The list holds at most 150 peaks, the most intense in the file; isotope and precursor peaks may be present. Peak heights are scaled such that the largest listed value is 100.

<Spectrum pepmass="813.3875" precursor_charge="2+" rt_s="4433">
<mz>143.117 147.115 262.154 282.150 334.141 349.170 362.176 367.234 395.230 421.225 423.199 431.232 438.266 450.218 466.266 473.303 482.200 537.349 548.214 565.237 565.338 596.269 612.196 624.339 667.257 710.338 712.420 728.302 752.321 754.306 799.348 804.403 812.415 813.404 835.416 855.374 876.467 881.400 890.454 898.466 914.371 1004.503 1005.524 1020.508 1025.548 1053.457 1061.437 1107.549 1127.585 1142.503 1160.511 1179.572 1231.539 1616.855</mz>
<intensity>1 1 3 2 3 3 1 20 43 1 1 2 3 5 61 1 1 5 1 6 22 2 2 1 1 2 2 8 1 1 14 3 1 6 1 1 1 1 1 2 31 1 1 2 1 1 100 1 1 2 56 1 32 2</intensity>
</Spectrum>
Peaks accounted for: 147.12 -> y1 +K; 349.17 -> y3 +SD; 450.22 -> y4 +T; 565.24 -> y5 +D; 728.30 -> y6 +Y; 799.35 -> y7 +A; 914.37 -> y8 +D; 1061.44 -> y9 +F; 1160.51 -> y10 +V; 1231.54 -> y11 +A; 282.15 -> b3 +[-17.0265]-QGL; 395.23 -> b4 +L; 466.27 -> b5 +A; 565.34 -> b6 +V; 898.47 -> b9 +FDA; 548.21 -> y5-NH3; 1142.50 -> y10-H2O; 367.23 -> a4; 334.14 -> internal FDA
ID: [-17.0265]-QGLLAVFDAYDTSDK, confident, 99%
Chemical formula: C73H108N16O26
Calculated mass: 1624.7621 Da
Mass error: -1.0 ppm
Share of listed intensity explained: 87%
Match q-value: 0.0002
Measured neutral mass: 1624.760 Da

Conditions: The biological material was derived from Mus musculus. Recorded for this sample: time: adult. Proteolysis was carried out with trypsin. The data come from TripleTOF 5600.